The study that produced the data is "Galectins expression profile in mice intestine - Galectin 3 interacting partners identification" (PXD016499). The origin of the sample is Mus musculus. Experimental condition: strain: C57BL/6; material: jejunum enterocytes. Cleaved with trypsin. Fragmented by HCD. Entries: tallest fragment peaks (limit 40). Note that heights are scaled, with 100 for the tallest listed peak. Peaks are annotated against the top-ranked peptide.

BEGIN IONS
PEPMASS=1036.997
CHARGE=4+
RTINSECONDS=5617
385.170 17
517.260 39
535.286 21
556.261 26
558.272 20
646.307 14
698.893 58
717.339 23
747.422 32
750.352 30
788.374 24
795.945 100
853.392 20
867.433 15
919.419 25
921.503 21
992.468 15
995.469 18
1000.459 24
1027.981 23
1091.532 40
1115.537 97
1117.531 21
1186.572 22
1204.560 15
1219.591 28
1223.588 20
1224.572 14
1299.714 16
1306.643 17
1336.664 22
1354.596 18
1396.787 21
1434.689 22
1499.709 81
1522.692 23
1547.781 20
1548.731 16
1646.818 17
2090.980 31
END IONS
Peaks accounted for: y5 at 517.260, y6 at 646.307, y7 at 717.339, y8 at 788.374, y9 at 919.419, y11 at 1115.537, y12 at 1186.572, y15 at 1499.709, y15++ at 750.352, y20++ at 1027.981, b5 at 558.272, b8 at 992.468, b9 at 1091.532, b10 at 1219.591, b11 at 1306.643, b12 at 1434.689, b13 at 1547.781, b19 at 2090.980, y10-H2O at 1000.459, int. PSEA at 385.170, int. PETVE at 556.261
Possible peptides:
  DLESLRDYVQSQLQGSEAAPETVEPSEAPVMAAEPTGDK: 90%
Chemical formula: C175H278N46O68S
Theoretical neutral mass: 4143.9430 Da
Backbone bonds with an ion: 16 of 38
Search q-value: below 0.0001
Source protein: Thioredoxin domain-containing protein 5 (Txndc5, Q91W90)
Residues: 268-306
Precursor neutral mass: 4143.959 Da